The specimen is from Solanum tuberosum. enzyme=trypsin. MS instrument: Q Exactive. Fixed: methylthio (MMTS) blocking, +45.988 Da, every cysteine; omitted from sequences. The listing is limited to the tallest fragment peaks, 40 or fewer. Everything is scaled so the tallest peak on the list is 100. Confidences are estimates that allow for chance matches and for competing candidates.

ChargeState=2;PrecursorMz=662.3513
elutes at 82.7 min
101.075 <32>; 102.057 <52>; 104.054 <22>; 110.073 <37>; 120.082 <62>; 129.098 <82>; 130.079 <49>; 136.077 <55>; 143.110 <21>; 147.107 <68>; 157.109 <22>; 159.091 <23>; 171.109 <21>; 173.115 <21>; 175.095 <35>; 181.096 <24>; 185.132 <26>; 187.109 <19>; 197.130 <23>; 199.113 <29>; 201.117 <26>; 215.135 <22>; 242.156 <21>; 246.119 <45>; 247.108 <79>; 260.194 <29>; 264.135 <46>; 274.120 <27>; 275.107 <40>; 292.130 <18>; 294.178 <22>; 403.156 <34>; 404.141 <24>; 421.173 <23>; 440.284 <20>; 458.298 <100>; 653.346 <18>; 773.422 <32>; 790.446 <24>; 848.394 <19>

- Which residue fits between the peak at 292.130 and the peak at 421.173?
  Peak-to-peak difference 129.043; matches glutamate (E), residue mass 129.043.

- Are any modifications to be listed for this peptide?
  No modification to report.

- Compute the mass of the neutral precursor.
  1322.688 Da [(m/z − 1.00728) × 2].

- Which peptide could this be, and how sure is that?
    QYEIQGFPTIK (firm)

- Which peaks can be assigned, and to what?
  260.19 y2
458.30 y4
790.45 y7
292.13 b2
421.17 b3
440.28 y4-H2O
294.18 y5-H2O++
773.42 y7-NH3
274.12 b2-H2O
275.11 b2-NH3
404.14 b3-NH3
848.39 b7-H2O
264.14 a2
653.35 p-H2O++
102.06 Imm-E
120.08 Imm-F
136.08 Imm-Y

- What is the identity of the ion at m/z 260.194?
  That peak, m/z 260.194, is y2: the last 2 residues (IK), charge 1+.

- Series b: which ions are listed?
  b2 and b3.